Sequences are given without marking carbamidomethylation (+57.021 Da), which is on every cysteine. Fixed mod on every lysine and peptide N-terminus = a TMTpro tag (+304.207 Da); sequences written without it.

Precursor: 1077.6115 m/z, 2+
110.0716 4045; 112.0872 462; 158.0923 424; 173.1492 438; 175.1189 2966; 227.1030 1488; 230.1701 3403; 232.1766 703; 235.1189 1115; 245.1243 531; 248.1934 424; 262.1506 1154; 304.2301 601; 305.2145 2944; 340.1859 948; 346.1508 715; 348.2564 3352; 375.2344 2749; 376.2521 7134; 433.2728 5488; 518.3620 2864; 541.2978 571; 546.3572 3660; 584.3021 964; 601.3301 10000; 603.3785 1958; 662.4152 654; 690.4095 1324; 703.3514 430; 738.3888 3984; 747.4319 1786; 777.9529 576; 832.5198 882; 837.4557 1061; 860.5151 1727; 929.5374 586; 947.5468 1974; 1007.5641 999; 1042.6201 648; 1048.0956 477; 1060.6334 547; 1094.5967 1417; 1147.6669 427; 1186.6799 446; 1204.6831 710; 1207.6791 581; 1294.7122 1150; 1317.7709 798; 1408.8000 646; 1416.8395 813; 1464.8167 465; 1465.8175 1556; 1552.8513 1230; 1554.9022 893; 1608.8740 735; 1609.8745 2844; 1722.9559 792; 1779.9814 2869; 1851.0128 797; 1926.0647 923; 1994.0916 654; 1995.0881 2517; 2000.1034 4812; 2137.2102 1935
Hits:
  AGLGSGLSLSGLVHPELSR, almost certain
Modifications: only the fixed ones | Elemental formula: C88[13C]7H161N25[15N]2O29 | Calculated mass: 2153.2129 Da | Precursor error: -2.1 ppm | Matched intensity: 74% | Bonds covered: 17 of 18 | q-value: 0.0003 | Protein's organism: Homo sapiens | Measured neutral mass: 2153.208 Da | Order not shown by the fragments: P15-E16
Peak assignments: 175.1189 = y1, 262.1506 = y2, 375.2344 = y3, 601.3301 = y5, 738.3888 = y6, 837.4557 = y7, 1007.5641 = y9, 1094.5967 = y10, 1207.6791 = y11, 1294.7122 = y12, 1464.8167 = y14, 1608.8740 = y16, 376.2521 = b1, 433.2728 = b2, 546.3572 = b3, 603.3785 = b4, 690.4095 = b5, 747.4319 = b6, 860.5151 = b7, 947.5468 = b8, 1060.6334 = b9, 1147.6669 = b10, 1204.6831 = b11, 1317.7709 = b12, 1416.8395 = b13, 1779.9814 = b16, 158.0923 = y1-NH3, 245.1243 = y2-NH3, 584.3021 = y5-NH3, 929.5374 = b8-H2O, 1042.6201 = b9-H2O, 1186.6799 = b11-H2O, 348.2564 = a1, 518.3620 = a3, 662.4152 = a5, 832.5198 = a7, 227.1030 = internal PE, 235.1189 = internal HP, 340.1859 = internal PEL, 110.0716 = Imm-H, 112.0872 = Imm-R-NH3, 305.2145 = intact tag

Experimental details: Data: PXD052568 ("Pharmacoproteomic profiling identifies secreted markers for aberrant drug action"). The sample originates from Homo sapiens. The study profiled the effects of 46 drugs and 8 tool compounds with different levels of liver-injury concern on the secretome of HepaRG hepatocyte-like cells, using TMT-based proteomics. Intracellular thermal proteome profiling was used to link dysregulated mechanisms to extracellular markers. Secretome or cell samples prepared by SP3 with trypsin/LysC digestion, TMT or TMTpro labelling, and high-pH reversed-phase fractionation. Nano-LC C18 (50 cm) separation, data-dependent HCD on Q Exactive or Orbitrap Fusion Lumos. The sample: strain: HepaRG. Proteins were subjected to digestion with trypsin.